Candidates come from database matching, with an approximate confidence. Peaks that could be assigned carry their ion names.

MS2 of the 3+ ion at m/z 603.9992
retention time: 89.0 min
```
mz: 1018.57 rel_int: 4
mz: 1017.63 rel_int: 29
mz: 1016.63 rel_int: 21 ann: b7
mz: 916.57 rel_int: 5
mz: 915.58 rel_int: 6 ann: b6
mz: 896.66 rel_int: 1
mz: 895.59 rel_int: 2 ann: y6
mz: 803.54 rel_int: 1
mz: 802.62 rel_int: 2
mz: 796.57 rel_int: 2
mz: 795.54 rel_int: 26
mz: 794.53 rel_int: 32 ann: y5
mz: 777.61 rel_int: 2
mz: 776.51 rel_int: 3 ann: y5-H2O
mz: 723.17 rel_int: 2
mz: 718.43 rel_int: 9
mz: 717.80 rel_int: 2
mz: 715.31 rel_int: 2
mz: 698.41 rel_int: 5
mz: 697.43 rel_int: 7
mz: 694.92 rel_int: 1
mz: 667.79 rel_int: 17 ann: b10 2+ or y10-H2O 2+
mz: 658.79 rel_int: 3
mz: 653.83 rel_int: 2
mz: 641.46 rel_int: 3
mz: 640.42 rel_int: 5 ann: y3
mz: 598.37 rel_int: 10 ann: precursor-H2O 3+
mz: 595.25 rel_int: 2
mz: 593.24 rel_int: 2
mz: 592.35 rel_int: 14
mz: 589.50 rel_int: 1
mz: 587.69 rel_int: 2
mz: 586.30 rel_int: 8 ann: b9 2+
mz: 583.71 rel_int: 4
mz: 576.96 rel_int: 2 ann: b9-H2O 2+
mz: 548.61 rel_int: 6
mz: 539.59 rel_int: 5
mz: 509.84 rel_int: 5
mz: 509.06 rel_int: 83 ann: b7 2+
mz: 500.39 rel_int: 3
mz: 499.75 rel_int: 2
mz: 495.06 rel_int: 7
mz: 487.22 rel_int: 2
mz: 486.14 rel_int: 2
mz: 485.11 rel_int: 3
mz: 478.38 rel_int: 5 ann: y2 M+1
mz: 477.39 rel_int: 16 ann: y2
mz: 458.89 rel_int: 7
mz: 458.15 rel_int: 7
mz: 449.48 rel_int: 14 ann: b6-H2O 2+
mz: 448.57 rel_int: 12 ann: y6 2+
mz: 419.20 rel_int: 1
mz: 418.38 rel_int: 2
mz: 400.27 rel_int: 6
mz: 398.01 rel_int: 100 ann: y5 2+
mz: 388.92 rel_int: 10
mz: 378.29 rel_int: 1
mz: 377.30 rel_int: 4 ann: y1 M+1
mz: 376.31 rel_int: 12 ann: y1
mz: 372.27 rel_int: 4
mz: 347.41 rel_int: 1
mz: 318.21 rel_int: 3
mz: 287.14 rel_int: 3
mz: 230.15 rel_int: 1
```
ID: (tmt)-VEPC(cam)SLTPGYTK(tmt)
Confidence in the match: 99%
Could also be: n/a
Elemental formula: C75[13C]8H134N16[15N]2O24S; Precursor error: +0.5 ppm; Explained intensity: 62%; Bonds covered: 5 of 11; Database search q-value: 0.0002; Protein: Elongator complex protein 4 (ELP4, Q96EB1); Protein positions: 215-226; Observed mass: 1808.976 Da

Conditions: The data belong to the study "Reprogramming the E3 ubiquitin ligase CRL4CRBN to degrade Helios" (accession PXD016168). Taxon: Homo sapiens. The digest was prepared with trypsin. Acquisition details: instrument Orbitrap Fusion Lumos, fragmentation CID. Fragments were measured at unit resolution, so match them within 0.5 m/z.